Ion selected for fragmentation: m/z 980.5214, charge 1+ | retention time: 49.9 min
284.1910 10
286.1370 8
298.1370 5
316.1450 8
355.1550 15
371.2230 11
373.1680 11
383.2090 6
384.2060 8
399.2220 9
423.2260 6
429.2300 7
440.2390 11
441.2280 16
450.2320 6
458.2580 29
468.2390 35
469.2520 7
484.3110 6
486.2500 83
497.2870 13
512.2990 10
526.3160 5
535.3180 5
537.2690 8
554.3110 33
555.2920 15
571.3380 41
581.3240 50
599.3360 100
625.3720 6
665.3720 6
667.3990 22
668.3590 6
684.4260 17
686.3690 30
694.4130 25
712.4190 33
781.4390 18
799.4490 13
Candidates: {"LSDLGLISY": "75%", "LSDLGLLSY": "20%"}
Mass alone cannot separate the I and L versions.
Precursor neutral mass: 979.514 Da
Fragment annotation, taking the likeliest candidate: 284.19 LGL internal, 286.14 DLG internal, 316.15 b3, 371.22 GLIS internal, 373.17 SDLG internal, 399.22 DLGL internal, 429.23 b4, 458.26 a5, 468.24 b5-H2O, 486.25 b5, 571.34 a6, 581.32 b6-H2O, 599.34 b6, 665.37 y6, 684.43 a7, 694.41 b7-H2O, 712.42 b7, 781.44 b8-H2O, 799.45 b8

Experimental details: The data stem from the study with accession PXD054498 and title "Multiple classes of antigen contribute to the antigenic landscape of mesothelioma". The sample originates from Homo sapiens. Sample details: material: pleural effusion cells; clinical group: epithelioid malignant pleural mesothelioma; extract: HLA class I peptides (W6/32 immunoprecipitation). Keep in mind that nobody digested this sample with a protease before measuring it. The mass spectrometer used for acquisition was Bruker Daltonics timsTOF series.